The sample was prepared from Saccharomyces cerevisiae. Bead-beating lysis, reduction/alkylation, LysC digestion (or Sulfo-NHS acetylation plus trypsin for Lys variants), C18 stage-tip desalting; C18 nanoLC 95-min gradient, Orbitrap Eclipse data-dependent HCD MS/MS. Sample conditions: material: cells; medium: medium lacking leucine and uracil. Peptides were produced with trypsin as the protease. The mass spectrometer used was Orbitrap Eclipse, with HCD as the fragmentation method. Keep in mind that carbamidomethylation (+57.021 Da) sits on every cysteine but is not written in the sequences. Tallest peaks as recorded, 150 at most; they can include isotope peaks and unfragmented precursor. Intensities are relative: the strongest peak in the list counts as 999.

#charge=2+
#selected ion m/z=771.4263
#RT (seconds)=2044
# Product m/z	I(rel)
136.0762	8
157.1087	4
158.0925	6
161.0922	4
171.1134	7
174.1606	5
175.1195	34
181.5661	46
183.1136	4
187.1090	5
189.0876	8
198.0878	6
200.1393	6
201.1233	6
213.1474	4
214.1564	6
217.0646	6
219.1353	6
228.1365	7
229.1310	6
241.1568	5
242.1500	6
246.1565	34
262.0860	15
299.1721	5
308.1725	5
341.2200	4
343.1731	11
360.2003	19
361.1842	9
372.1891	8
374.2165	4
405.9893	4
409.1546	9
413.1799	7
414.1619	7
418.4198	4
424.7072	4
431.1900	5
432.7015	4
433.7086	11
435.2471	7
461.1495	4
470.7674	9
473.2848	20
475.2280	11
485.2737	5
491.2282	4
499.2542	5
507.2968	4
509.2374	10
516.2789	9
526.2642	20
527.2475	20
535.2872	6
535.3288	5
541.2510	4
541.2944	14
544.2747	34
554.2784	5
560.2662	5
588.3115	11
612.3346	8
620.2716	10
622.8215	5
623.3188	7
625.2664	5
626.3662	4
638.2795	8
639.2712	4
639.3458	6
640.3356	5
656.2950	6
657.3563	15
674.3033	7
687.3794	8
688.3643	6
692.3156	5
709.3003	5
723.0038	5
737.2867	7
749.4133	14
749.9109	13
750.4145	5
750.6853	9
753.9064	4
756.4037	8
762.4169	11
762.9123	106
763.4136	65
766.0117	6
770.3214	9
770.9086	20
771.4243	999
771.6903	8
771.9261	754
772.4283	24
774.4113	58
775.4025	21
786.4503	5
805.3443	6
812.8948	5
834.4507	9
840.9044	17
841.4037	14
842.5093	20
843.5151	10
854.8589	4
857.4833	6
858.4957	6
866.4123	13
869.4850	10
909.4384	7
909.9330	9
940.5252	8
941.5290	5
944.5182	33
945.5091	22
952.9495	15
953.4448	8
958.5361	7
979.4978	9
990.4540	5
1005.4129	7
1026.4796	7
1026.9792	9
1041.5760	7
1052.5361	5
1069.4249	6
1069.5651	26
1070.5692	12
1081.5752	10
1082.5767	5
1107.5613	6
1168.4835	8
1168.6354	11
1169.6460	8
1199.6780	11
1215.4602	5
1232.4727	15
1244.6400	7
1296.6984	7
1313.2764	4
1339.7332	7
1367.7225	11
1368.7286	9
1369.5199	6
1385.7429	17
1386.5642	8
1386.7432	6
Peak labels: y1 175.1195, y2 246.1565, y3 374.2165, y4 473.2848, y7 786.4503, y8 857.4833, y9 958.5361, y11 1199.6780, y13 1385.7429, b3 343.1731, b7 756.4037, b8 869.4850, b8++ 435.2471, b9 940.5252, b9++ 470.7674, b10 1069.5651, b10++ 535.2872, b11 1168.6354, b12 1296.6984, b13 1367.7225, y1-H2O 157.1087, y1-NH3 158.0925, y2-NH3 229.1310, b10-NH3 1052.5361, b12-NH3++ 640.3356, a10 1041.5760, a13 1339.7332, precursor-H2O++ 762.4169, precursor-NH3++ 762.9123, precursor++ 771.4243, int(VQA) 299.1721, precursor-NH3++ isotope 763.4136, precursor++ isotope 771.9261, precursor++ 2nd isotope 772.4283, b9 isotope 941.5290, b10 isotope 1070.5692, b11 isotope 1169.6460, b13 isotope 1368.7286, y13 isotope 1386.7432
Proposed peptide: RGEAK[Acetyl]TALAEVQAR
P(correct): 0.99
Formula: C64H112N22O22; Calculated monoisotopic mass: 1540.8322 Da; Precursor error: +3.8 ppm; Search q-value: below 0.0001; Precursor neutral mass: 1540.838 Da; Order not fixed by the main ion series: G2-E3, A4-K5